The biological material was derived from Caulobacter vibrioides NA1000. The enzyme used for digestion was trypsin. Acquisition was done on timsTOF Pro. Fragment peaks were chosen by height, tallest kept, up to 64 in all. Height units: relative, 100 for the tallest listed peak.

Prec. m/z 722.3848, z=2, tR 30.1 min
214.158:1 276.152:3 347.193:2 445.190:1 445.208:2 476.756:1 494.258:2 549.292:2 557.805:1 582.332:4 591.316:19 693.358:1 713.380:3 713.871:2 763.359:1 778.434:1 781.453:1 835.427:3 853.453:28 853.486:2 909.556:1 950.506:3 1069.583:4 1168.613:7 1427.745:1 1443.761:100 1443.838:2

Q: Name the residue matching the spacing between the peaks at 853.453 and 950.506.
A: Subtraction gives 97.053, which matches the residue mass of proline (P) (97.053).

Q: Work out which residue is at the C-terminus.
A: Lysine, written K.

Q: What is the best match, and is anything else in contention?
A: RPTVQVGDPFAEK - 99%

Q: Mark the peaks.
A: y2 at 276.152, y3 at 347.193, y4 at 494.258, y5 at 591.316, y7 at 763.359, b5 at 582.332, b8 at 853.453, b9 at 950.506, b10++ at 549.292, b11 at 1168.613, precursor-H2O++ at 713.380, precursor-NH3++ at 713.871, precursor at 1443.761, int(PFAE) at 445.208

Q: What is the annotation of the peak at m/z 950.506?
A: That's b9 at m/z 950.506, in other words the first 9 residues (RPTVQVGDP), charge 1+.

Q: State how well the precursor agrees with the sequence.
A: Compared with the calculated m/z (722.3832), the error amounts to +2.3 ppm.